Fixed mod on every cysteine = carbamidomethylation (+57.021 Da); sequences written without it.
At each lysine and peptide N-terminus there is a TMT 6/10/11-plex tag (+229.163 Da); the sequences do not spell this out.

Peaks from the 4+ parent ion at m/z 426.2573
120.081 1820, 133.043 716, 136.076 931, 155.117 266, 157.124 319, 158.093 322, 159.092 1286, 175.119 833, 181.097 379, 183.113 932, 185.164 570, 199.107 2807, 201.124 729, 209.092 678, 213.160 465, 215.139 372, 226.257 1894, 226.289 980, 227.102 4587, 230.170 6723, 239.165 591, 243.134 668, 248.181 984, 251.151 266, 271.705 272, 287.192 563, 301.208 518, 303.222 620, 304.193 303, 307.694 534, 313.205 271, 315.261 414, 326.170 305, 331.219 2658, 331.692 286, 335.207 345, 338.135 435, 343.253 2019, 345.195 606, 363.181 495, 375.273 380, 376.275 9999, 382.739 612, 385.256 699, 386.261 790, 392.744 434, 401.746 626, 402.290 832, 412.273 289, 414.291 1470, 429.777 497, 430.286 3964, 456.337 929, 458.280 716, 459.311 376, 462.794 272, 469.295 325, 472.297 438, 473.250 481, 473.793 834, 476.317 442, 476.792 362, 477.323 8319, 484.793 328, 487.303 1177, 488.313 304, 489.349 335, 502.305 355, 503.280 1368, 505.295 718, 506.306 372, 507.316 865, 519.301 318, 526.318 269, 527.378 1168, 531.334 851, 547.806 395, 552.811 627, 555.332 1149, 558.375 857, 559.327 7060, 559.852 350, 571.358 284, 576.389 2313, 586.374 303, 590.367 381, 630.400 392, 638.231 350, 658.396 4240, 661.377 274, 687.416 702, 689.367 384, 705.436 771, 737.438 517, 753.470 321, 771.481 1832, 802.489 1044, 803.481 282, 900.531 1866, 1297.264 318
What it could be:
#1 TVEVLEPEVTK (0.99)
PTMs: only the fixed ones
Molecular formula: C71[13C]8H134N14[15N]2O24
Theoretical neutral mass: 1700.9966 Da
Mass error: +2.1 ppm
Explained peaks:
183.113 → int(VT-H2O)
185.164 → int(VL-CO)
199.107 → int(EP-CO)
201.124 → int(VT)
209.092 → int(EP-H2O)
213.160 → int(VL)
215.139 → int(LE-CO)
227.102 → int(EP)
230.170 → intact tag
239.165 → y2++
243.134 → int(LE)
303.222 → a1
326.170 → int(PEV)
331.219 → b1
376.275 → y1
392.744 → y5-H2O++
401.746 → y5++
402.290 → a2
412.273 → b2-H2O
430.286 → b2
459.311 → y2-H2O
477.323 → y2
531.334 → a3
558.375 → y3-H2O
559.327 → b3
576.389 → y3
630.400 → a4
658.396 → b4
687.416 → y4-H2O
705.436 → y4
753.470 → b5-H2O
771.481 → b5
802.489 → y5
900.531 → b6

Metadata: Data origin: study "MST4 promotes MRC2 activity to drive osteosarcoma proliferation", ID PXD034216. Sample: Homo sapiens. Sample conditions: strain: SaOS-2; material: osteosarcoma cells; tmt mix: MST4 overexpression and empty vector control, three replicates each. Protease for the digest: trypsin. Data were collected with HCD fragmentation on Orbitrap Fusion.